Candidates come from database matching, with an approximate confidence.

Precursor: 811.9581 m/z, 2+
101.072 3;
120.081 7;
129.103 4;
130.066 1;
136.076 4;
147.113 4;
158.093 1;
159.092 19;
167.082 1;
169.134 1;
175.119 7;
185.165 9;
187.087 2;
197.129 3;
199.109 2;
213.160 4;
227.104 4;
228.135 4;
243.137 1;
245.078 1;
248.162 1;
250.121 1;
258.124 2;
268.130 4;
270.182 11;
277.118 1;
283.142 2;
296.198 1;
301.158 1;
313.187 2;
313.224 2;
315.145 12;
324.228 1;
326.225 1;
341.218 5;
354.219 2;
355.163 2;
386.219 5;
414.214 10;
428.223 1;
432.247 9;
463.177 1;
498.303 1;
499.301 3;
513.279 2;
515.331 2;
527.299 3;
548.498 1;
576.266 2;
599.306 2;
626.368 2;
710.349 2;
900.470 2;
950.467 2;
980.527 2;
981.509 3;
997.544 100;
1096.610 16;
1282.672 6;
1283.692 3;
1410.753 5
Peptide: IVGAWVPGQAENLLR - very strong
Mods: none | Molecular formula: C74H119N21O20 | Intensity explained: 72% | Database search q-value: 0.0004
Fragment matches:
101.072 3 [immonium Q];
120.081 7 [none];
129.103 4 [none];
130.066 1 [none];
136.076 4 [none];
147.113 4 [none];
158.093 1 [y1-NH3];
159.092 19 [immonium W];
167.082 1 [none];
169.134 1 [int VP-CO];
175.119 7 [y1];
185.165 9 [a2];
187.087 2 [none];
197.129 3 [int VP];
199.109 2 [none];
213.160 4 [b2];
227.104 4 [none];
228.135 4 [int NL];
243.137 1 [none];
245.078 1 [none];
248.162 1 [none];
250.121 1 [none];
258.124 2 [int AW];
268.130 4 [none];
270.182 11 [b3];
277.118 1 [none];
283.142 2 [int PGQ];
296.198 1 [none];
301.158 1 [none];
313.187 2 [none];
313.224 2 [a4];
315.145 12 [int GAW];
324.228 1 [none];
326.225 1 [none];
341.218 5 [b4];
354.219 2 [none];
355.163 2 [none];
386.219 5 [none];
414.214 10 [int VGAW];
428.223 1 [none];
432.247 9 [none];
463.177 1 [none];
498.303 1 [y4-NH3];
499.301 3 [a5];
513.279 2 [none];
515.331 2 [y4];
527.299 3 [b5];
548.498 1 [none];
576.266 2 [none];
599.306 2 [none];
626.368 2 [b6];
710.349 2 [none];
900.470 2 [none];
950.467 2 [none];
980.527 2 [y9-NH3];
981.509 3 [none];
997.544 100 [y9];
1096.610 16 [y10];
1282.672 6 [none];
1283.692 3 [none];
1410.753 5 [y13]

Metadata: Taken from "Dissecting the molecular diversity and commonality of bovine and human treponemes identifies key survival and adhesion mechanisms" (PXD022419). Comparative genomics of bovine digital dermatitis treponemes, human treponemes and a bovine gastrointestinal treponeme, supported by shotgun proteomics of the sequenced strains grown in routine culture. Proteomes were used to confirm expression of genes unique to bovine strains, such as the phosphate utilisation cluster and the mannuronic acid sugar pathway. Experimental condition: organism: Treponema sp. T19; material: cell pellet. Cleaved with trypsin. The mass spectrometer was Q Exactive.